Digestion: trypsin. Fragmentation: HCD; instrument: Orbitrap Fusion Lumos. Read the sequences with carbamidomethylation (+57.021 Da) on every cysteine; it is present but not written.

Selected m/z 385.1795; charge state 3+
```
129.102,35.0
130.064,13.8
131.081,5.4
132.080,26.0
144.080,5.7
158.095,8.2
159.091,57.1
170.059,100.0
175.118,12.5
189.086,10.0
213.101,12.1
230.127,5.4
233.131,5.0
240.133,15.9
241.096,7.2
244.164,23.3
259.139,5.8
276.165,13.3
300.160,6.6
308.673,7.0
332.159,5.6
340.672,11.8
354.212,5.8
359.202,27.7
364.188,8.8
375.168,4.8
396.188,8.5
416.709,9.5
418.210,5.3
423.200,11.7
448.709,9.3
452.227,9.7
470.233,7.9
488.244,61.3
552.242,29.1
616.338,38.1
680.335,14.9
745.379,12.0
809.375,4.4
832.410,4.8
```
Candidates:
* WASEKEM(ox)TR - high, 99%
Calculated monoisotopic mass: 1152.5234 Da | Error: -5.8 ppm | Intensity explained: 52% | Bonds covered: 7 of 8 | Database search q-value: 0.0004 | Neutral mass: 1152.517 Da | Order not fixed by the main ion series: W1-A2
Labelled peaks: y1 = 175.118, y2 = 276.165, y3 = 423.200, y4 = 552.242, y5 = 680.335, y5 2+ = 340.672, y6 = 809.375, y7 2+ = 448.709, y2-NH3 = 259.139, y3-CH4SO = 359.202, y4-CH4SO = 488.244, y5-CH4SO = 616.338, y5-CH4SO 2+ = 308.673, y5-NH3 2+ = 332.159, y6-CH4SO = 745.379, y6-H2O 2+ = 396.188, y7-CH4SO = 832.410, y7-CH4SO 2+ = 416.709, a2 = 230.127, imm(W) = 159.091